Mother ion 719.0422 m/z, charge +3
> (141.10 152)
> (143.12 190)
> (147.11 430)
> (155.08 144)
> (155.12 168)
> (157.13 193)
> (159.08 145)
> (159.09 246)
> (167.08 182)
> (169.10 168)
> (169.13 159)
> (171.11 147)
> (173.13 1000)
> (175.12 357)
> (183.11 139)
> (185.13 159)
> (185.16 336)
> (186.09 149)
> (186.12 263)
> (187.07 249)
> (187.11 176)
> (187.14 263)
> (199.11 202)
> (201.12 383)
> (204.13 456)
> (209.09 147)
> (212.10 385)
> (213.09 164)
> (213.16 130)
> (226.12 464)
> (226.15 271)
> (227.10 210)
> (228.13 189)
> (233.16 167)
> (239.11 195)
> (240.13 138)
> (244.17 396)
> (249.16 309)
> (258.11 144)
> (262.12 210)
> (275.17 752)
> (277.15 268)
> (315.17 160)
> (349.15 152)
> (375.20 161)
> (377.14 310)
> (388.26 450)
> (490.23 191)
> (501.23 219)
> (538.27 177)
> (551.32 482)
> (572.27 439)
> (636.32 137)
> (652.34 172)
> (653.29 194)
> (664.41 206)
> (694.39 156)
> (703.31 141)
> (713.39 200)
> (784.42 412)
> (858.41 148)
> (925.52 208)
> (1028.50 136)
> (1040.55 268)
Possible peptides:
1. IVKGEADAMSLDGGFIYIAGK (confidence 99%)
Molecular formula: C97H155N23O30S | Theoretical neutral mass: 2154.1031 Da | Explained intensity: 36% | Bonds covered: 11 of 20 | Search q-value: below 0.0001 | Organism: Equus caballus | Observed mass: 2154.105 Da | Residues whose order the peaks leave open: I1-V2, K3-D7, M9-L11, G13-F15
Annotated peaks: y1 (147.11); a2 (185.16); y2-H2O (186.12); y2-NH3 (187.11); y2 (204.13); b2 (213.16); int GEA (258.11); int GGF (262.12); y3 (275.17); int KGE (315.17); int GGFI (375.20); int DGGF (377.14); y4 (388.26); y5 (551.32); y6 (664.41); b7 (713.39); b8 (784.42); y9 (925.52); y10 (1040.55)

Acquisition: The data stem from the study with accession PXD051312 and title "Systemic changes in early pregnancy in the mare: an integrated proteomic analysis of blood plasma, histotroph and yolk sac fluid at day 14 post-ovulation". Species of origin: Equus caballus. Digested with trypsin. Fragmentation: HCD.